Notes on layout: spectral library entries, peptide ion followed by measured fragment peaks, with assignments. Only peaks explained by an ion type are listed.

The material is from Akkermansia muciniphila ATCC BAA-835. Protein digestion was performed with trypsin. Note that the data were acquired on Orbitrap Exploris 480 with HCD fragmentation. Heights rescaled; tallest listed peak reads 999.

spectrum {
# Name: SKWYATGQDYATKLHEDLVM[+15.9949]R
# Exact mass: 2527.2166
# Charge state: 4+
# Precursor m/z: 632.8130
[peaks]
(101.071, 130) immonium Q
(110.071, 999) immonium H
(136.076, 239) immonium Y
(159.091, 151) immonium W
(216.134, 232) b2
(322.155, 169) y2
(402.214, 121) b3
(629.333, 149) y10++
(664.852, 251) y11++
(714.386, 168) y12-CH4SO++
(746.383, 219) y12++
(778.374, 114) y6
(803.897, 235) y13++
(896.446, 131) y15++
(915.444, 185) y7
(982.482, 124) y17++
}
P(correct): 99%

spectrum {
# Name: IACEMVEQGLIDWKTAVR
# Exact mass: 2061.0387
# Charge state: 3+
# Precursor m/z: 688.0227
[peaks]
(101.071, 111) immonium Q
(102.055, 115) immonium E
(104.053, 237) immonium M
(157.133, 999) a2
(175.054, 141) int AC
(175.119, 320) y1
(185.128, 908) b2
(201.124, 86) int VE-CO
(229.119, 107) int VE
(233.059, 302) int CE
(261.091, 105) int EM
(288.138, 280) b3
(304.096, 329) int ACE
(345.224, 128) y3
(360.158, 104) int EMV
(364.099, 448) int CEM
(417.182, 169) b4
(438.240, 92) y7++
(446.272, 393) y4
(463.167, 197) int CEMV
(494.784, 115) y8++
(548.224, 99) b5
(574.370, 322) y5
(579.833, 238) y10++
(634.860, 151) y11-H2O++
(635.353, 299) y11-NH3++
(643.863, 243) y11++
(644.367, 293) y11++ isotope
(699.383, 290) y12-H2O++
(708.385, 649) y12++
(757.921, 694) y13++
(760.447, 695) y6
(823.439, 413) y14++
(875.474, 805) y7
(879.451, 90) y15-NH3++
(887.967, 109) y15++
(930.959, 97) y16-NH3++
(939.466, 691) y16++
(974.984, 397) y17++
(975.487, 550) y17++ isotope
(988.558, 688) y8
(1101.641, 239) y9
(1158.662, 818) y10
(1269.695, 110) y11-NH3
(1286.723, 401) y11
(1415.759, 451) y12
}
P(correct): 99%

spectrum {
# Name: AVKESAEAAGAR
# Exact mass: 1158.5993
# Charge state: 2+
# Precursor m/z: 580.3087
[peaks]
(101.107, 12) immonium K
(143.118, 221) a2
(171.113, 80) b2
(175.118, 48) y1
(228.169, 38) int VK
(240.135, 71) int KE-H2O
(258.144, 32) int KE
(299.207, 38) b3
(303.176, 41) y3
(345.175, 19) int KES
(374.212, 51) y4
(410.239, 61) b4-H2O
(428.251, 201) b4
(445.251, 126) y5
(486.246, 57) y10-H2O++
(486.743, 132) y10-NH3++
(495.254, 999) y10++
(515.283, 30) b5
(544.785, 107) y11++
(571.299, 65) prec-H2O++
(574.294, 168) y6
(645.331, 216) y7
(714.345, 27) y8-H2O
(732.363, 841) y8
(843.394, 105) y9-H2O
(861.406, 998) y9
(989.500, 354) y10
}
P(correct): 99%